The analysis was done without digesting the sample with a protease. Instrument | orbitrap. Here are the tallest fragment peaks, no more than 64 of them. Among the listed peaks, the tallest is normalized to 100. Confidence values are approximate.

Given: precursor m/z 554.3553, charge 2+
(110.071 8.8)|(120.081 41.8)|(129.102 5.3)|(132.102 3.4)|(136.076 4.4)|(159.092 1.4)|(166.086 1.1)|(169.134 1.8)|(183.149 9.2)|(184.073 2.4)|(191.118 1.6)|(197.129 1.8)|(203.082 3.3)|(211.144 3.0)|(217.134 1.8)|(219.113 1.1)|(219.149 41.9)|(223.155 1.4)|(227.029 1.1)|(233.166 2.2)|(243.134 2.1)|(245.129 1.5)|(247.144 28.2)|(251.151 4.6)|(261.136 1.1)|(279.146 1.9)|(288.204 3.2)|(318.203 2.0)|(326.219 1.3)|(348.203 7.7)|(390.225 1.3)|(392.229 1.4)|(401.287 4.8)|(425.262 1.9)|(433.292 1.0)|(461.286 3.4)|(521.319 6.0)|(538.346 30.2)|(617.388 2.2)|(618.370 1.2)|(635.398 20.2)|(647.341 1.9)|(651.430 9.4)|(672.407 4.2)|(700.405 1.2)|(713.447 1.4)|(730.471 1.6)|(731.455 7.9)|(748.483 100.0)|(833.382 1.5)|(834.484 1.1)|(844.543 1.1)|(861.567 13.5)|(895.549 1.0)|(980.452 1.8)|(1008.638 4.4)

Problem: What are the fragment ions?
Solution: immonium H at 110.071 | immonium F at 120.081 | y1 at 132.102 | internal IP-28 at 183.149 | internal IP at 211.144 | a2 at 219.149 | internal IH-28 at 223.155 | b2 at 247.144 | internal IH at 251.151 | y2 at 288.204 | y5^2 at 326.219 | internal PIH at 348.203 | y3 at 401.287 | internal IPIH at 461.286 | y4-17 at 521.319 | y4 at 538.346 | internal PIHIR at 617.388 | y5 at 651.430 | y6-17 at 731.455 | y6 at 748.483 | y7-17 at 844.543 | y7 at 861.567 | y8 at 1008.638

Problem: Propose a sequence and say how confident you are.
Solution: VFIPIHIRL - confident